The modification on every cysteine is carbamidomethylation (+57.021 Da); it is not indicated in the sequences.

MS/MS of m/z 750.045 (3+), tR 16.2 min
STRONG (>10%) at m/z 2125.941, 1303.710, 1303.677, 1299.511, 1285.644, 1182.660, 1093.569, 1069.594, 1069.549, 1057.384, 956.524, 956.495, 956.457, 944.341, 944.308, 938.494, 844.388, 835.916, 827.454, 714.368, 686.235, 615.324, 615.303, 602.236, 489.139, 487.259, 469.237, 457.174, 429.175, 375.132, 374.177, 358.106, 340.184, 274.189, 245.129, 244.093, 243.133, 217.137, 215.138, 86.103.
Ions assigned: 217.14 is a2 | 1303.71 is y11 | 1093.57 is y9 | 245.13 is b2 | 487.26 is b4 | 844.39 is b7 | 374.18 is b3
Call: MLEIDNQTPLESDFLLLEK
How sure: 60%
Runners-up: MLEIDNQTPLELDFLLSEK, probability 30%
The evidence is split between these peptides.

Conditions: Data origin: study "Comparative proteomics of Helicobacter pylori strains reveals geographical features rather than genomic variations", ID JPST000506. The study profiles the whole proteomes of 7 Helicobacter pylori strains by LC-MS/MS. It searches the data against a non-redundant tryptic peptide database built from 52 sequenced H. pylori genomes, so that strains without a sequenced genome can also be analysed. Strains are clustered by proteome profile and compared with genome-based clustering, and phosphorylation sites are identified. Digestion was done with trypsin.